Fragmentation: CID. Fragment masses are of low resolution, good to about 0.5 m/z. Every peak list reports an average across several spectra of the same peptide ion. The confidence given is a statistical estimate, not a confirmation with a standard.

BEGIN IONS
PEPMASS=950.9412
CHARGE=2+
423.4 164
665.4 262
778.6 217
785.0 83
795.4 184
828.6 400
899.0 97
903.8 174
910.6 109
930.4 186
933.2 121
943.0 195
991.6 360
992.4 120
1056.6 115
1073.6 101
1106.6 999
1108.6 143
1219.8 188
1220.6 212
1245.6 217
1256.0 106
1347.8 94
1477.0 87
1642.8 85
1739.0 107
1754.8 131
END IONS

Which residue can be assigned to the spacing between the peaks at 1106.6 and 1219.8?
It works out to 113.2, which fits leucine or isoleucine (L/I) (residue mass 113.1).

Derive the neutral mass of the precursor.
1899.868 Da, which is the difference m/z − 1.00728 multiplied by 2.

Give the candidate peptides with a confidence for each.
1. FYNEQIDYYNQYIK (0.99)

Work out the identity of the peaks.
423.4 is y3+; 665.4 is y5+ or b5-NH3+; 778.6 is b6-NH3+; 795.4 is b6+; 828.6 is y6+; 910.6 is b7+; 991.6 is y7+; 992.4 is y7+ isotope; 1056.6 is b8-NH3+; 1073.6 is b8+; 1106.6 is y8+; 1219.8 is y9+; 1347.8 is y10+; 1477.0 is y11+; 1754.8 is b13+